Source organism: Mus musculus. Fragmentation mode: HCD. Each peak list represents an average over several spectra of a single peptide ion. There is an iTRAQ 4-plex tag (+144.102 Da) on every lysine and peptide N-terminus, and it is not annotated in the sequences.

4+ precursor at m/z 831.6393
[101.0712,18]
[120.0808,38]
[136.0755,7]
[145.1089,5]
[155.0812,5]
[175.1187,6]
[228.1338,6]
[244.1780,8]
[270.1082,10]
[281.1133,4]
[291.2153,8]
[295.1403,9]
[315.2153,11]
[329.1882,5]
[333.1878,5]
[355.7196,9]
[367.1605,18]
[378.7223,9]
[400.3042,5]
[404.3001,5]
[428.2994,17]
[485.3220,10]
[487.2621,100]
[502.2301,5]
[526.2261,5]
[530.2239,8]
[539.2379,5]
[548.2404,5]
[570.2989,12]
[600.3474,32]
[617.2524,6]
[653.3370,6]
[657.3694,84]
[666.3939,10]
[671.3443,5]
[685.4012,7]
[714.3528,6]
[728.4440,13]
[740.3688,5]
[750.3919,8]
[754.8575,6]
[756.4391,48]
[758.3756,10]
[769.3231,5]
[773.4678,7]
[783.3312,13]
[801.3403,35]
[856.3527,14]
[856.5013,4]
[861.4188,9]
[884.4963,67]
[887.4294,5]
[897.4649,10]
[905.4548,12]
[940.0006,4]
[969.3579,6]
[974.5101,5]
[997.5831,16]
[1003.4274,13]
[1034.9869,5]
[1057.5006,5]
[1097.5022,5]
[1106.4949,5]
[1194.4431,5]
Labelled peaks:
175.1187: y1+ +R
333.1878: y3+ +GT
487.2621: y5+ +PG
769.3231: y7+ +TT(ph)
856.3527: y8+ +S
1003.4274: y9+ +F
244.1780: b1+ +V
315.2153: b2+ +A
428.2994: b3+ +L
485.3220: b4+ +G
600.3474: b5+ +D
657.3694: b6+ +G
756.4391: b7+ +V
884.4963: b8+ +Q
997.5831: b9+ +L
570.2989: y6-H3PO4+
671.3443: y7-H3PO4+
758.3756: y8-H3PO4+
905.4548: y9-H3PO4+
400.3042: a3+
728.4440: a7+
856.5013: a8+
155.0812: internal PG
228.1338: internal VQ
270.1082: internal PGD
329.1882: internal GGTL
367.1605: internal PPGD
530.2239: internal PPGDY
617.2524: internal PPGDYS
101.0712: imm. Q
120.0808: imm. F
136.0755: imm. Y
145.1089: intact tag
Shortlist:
#1 VALGDGVQLPPGDYSTT(ph)PGGTLFSTT(ph)PGGTR (tentative)
#2 VALGDGVQLPPGDYSTTPGGT(ph)LFSTT(ph)PGGTR (doubtful)
#3 VALGDGVQLPPGDYS(ph)TTPGGTLFSTT(ph)PGGTR (doubtful)
#4 VALGDGVQLPPGDYST(ph)TPGGTLFSTT(ph)PGGTR (doubtful)
Positional isomers that this scan does not fully resolve.
Source protein: Eukaryotic translation initiation factor 4E-binding protein 1 (Eif4ebp1, Q60876)
Position in protein: 20-50
Taxon: Mus musculus